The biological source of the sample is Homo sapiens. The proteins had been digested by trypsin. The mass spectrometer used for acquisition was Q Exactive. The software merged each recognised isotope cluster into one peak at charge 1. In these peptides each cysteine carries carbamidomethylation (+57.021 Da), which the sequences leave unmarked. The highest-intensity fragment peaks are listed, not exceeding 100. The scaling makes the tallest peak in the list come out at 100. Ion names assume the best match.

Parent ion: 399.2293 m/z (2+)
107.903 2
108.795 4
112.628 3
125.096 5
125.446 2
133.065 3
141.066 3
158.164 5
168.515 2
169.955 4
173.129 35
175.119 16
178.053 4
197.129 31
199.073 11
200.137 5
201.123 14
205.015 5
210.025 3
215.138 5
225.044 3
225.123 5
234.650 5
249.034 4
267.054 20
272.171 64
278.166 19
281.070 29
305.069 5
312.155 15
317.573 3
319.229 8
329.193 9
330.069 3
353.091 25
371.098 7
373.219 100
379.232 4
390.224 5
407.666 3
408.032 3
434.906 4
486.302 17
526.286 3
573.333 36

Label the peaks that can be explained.
y1 +R: 175.12
y2 +P: 272.17
y3 +T: 373.22
y4 +L: 486.30
y5 +S: 573.33
b2 +[Gln->pyro-Glu]-QL: 225.12
b3 +S: 312.16
b5 +LT: 526.29
y4-H2O++: 234.65
y5-H2O++: 278.17
a2: 197.13
precursor-H2O++: 390.22
internal LS-CO: 173.13
internal LS: 201.12
internal LT: 215.14

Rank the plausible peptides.
[Gln->pyro-Glu]-QLSLTPR
Confidence: 99%

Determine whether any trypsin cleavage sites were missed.
It has none.

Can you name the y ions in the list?
y1, y2, y3, y4 and y5.

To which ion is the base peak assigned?
The peak at m/z 373.219 belongs to y3, i.e. the last 3 residues (TPR), charge 1+.

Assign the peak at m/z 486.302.
mz=486.302; ion=y4; description=the last 4 residues (LTPR), charge 1+